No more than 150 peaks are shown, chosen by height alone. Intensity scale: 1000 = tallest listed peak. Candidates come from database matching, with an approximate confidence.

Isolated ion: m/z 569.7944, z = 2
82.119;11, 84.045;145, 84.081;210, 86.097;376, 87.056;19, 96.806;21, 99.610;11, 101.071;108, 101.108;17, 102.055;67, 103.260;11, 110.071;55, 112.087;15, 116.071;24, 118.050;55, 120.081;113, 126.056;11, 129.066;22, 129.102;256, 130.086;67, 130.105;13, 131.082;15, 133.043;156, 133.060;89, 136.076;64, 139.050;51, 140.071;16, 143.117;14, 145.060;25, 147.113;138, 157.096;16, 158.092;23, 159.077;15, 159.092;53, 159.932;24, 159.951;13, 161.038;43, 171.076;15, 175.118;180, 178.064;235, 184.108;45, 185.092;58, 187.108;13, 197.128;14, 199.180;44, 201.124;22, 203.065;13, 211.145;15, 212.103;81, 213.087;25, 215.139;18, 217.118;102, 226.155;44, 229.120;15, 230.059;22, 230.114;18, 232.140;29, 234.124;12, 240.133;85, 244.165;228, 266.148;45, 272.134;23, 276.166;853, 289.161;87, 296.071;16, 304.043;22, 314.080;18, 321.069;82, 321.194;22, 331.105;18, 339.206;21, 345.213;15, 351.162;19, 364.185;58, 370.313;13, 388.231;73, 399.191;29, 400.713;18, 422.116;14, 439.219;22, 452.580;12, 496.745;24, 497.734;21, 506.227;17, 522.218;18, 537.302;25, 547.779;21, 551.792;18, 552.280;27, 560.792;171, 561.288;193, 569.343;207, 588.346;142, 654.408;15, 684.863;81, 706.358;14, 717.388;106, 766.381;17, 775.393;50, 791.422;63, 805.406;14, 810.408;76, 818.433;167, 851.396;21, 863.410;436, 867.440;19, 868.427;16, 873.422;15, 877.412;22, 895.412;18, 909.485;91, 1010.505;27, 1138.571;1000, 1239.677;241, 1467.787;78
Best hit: unidentified

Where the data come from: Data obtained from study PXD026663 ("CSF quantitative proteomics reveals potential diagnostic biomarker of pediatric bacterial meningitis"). The sample under study is from Homo sapiens. Recorded for this sample: material: cerebrospinal fluid. Digest: trypsin. Mass spectrometer used: Q Exactive. Fragments with a clear isotope pattern were recalculated as singly charged ions.